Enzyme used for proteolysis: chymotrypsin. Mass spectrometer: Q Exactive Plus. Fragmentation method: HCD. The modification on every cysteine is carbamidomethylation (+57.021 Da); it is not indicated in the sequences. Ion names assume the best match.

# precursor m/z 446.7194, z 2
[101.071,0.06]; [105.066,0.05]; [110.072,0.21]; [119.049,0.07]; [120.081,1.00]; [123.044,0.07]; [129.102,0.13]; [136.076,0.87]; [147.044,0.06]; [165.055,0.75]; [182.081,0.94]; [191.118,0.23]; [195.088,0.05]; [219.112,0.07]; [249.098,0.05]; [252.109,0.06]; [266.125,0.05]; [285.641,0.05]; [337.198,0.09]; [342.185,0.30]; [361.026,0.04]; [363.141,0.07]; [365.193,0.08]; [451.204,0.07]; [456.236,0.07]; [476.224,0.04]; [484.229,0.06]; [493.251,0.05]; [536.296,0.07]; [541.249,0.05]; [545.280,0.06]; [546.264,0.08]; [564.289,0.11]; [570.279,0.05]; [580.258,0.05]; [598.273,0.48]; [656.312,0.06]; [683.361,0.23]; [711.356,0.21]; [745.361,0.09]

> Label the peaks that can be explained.
182.08 (y_1); 546.26 (y_5); 745.36 (y_7); 219.11 (b_2); 484.23 (b_4); 541.25 (b_5); 598.27 (b_6); 711.36 (b_7); 580.26 (b_6-H2O); 191.12 (a_2); 456.24 (a_4); 570.28 (a_6); 683.36 (a_7); 195.09 (internal HG); 252.11 (internal HGG); 266.13 (internal QH); 365.19 (internal HGGI); 101.07 (immonium Q); 110.07 (immonium H); 120.08 (immonium F); 136.08 (immonium Y)

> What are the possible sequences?
FAQHGGIY 99%